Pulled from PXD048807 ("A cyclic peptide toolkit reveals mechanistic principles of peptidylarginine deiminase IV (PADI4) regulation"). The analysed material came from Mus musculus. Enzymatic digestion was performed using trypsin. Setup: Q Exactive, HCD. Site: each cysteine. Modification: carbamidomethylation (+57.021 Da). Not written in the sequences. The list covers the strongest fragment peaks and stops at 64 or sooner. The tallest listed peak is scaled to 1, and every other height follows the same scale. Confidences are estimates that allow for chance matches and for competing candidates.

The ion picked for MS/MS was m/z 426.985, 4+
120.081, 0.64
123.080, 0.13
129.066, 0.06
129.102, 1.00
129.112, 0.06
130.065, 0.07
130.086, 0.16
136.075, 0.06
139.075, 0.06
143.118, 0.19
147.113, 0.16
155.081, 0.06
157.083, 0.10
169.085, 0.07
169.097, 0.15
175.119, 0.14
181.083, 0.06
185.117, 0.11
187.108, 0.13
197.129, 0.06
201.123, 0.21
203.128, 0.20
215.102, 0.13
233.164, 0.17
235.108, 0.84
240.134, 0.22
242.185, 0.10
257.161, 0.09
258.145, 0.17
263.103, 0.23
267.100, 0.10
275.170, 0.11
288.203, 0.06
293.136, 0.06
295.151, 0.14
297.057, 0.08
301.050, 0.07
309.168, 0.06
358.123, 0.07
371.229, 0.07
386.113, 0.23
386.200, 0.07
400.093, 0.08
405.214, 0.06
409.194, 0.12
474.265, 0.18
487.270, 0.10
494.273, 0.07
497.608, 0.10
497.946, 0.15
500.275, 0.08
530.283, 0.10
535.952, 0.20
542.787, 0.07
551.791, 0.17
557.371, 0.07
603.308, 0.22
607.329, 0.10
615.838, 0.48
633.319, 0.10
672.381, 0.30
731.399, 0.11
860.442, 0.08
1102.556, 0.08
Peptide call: VDFLKEIEKEAQQK [near certain]
PTMs: none
Share of listed intensity explained: 51%
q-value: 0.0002
Taxon: Mus musculus
Measured neutral mass: 1703.911 Da
Ion assignments:
120.081,imm(F)
129.102,y1-H2O
130.086,y1-NH3
147.113,y1
187.108,a2
215.102,b2
257.161,y2-H2O
258.145,y2-NH3
275.170,y2
371.229,int. LKE
386.200,y3-NH3
474.265,y4
487.270,y8^2+
497.608,y12^3+
497.946,y12^3+ M+1
535.952,y13^3+
542.787,y9-H2O^2+
551.791,y9^2+
603.308,y5
607.329,b10-H2O^2+
615.838,y10^2+
672.381,y11^2+
731.399,y6
860.442,y7
1102.556,y9